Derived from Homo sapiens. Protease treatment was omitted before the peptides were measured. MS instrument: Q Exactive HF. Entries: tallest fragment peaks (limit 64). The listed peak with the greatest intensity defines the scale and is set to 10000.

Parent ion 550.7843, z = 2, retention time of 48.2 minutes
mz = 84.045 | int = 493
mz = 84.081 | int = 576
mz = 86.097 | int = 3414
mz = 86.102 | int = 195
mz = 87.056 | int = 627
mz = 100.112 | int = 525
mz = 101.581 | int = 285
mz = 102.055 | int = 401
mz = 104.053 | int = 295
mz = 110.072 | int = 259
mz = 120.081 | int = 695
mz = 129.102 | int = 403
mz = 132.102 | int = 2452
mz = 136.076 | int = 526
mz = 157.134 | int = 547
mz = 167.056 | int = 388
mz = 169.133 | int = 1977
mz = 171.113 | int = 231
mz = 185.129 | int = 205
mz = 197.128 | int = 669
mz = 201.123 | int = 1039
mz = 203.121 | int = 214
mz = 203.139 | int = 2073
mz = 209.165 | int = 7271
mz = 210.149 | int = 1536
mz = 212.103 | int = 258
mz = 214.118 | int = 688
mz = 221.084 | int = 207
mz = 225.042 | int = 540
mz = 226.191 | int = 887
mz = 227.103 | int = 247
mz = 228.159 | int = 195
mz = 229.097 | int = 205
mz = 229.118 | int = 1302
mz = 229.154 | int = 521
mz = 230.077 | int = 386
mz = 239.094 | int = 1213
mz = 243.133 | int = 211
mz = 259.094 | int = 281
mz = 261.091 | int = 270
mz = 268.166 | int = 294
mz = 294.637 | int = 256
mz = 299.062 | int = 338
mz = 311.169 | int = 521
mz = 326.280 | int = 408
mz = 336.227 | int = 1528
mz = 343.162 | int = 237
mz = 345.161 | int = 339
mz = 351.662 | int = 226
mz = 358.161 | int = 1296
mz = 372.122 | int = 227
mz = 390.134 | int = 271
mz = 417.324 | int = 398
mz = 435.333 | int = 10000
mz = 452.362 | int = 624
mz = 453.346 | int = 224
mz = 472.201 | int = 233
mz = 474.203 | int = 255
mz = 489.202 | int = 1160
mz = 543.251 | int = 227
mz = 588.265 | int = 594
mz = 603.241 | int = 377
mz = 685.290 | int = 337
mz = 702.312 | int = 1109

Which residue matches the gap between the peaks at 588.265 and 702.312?
The step is 114.047; asparagine (N) has residue mass 114.043 and matches it.

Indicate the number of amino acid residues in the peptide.
Length: 10 residues.

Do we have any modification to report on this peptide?
Negative.

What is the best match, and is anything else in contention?
VEEMVNPVAL
Estimated probability: 99%

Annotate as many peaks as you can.
132.102 is y1, 203.139 is y2, 229.118 is b2, 358.161 is b3, 489.202 is b4, 588.265 is b5, 702.312 is b6, 185.129 is y2-H2O, 685.290 is b6-NH3, 201.123 is a2, 268.166 is int(PVA), 311.169 is int(VNP), 345.161 is int(MVN), 372.122 is int(EEM-H2O), 390.134 is int(EEM), 474.203 is int(EMVN), 84.045 is E-H2O immonium, 86.097 is L/I immonium, 87.056 is N immonium, 102.055 is E immonium, 104.053 is M immonium

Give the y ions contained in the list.
y1 and y2.

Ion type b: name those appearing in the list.
b2, b3, b4, b5 and b6.

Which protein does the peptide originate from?
1-phosphatidylinositol 4,5-bisphosphate phosphodiesterase gamma-1 (PLCG1, P19174), residues 846 to 855.